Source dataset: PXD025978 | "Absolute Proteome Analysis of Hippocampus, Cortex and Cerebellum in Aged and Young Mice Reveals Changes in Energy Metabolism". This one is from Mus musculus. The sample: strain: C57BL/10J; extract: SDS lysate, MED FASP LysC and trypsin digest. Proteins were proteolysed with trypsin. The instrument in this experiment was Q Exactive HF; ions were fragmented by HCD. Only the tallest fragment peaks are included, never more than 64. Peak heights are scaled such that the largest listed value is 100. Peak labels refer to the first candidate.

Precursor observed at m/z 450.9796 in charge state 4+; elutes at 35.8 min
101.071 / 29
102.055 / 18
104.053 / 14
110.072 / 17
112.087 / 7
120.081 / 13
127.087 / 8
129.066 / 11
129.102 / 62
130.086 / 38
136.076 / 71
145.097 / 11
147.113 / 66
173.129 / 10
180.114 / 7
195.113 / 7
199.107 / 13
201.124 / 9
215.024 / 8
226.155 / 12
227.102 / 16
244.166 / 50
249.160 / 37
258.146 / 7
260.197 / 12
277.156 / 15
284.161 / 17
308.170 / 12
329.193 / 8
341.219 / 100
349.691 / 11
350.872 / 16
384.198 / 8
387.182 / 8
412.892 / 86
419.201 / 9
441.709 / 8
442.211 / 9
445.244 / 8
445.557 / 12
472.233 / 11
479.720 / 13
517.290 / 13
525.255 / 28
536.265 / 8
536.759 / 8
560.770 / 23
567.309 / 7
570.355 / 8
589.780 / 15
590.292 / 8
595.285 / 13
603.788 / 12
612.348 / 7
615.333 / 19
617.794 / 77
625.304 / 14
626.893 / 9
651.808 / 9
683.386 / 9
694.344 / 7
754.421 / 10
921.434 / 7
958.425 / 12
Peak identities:
  101.071 immonium Q
  102.055 immonium E
  104.053 immonium M
  110.072 immonium H
  112.087 immonium R-NH3
  129.102 y1-H2O
  130.086 y1-NH3
  136.076 immonium Y
  147.113 y1
  195.113 int PP
  199.107 int PE-CO
  226.155 y2-H2O
  227.102 int PE
  244.166 y2
  249.160 a2
  277.156 b2
  284.161 y5++
  341.219 y3
  525.255 b8++
  560.770 b9++
  567.309 y5
  617.794 b10++
  921.434 b7
First choice: YLYGRHMQANPEPPK - 99%
Mods: none
Molecular formula: C81H121N23O22S
Calculated mass: 1799.8777 Da
Precursor error: +6.4 ppm
Bonds covered: 8 of 14
Source protein: Ras suppressor protein 1 (Rsu1, Q01730)
Location: 244-258
Taxon: Mus musculus
Order not fixed by the main ion series: Y1-L2, Y3-M7, P11-E12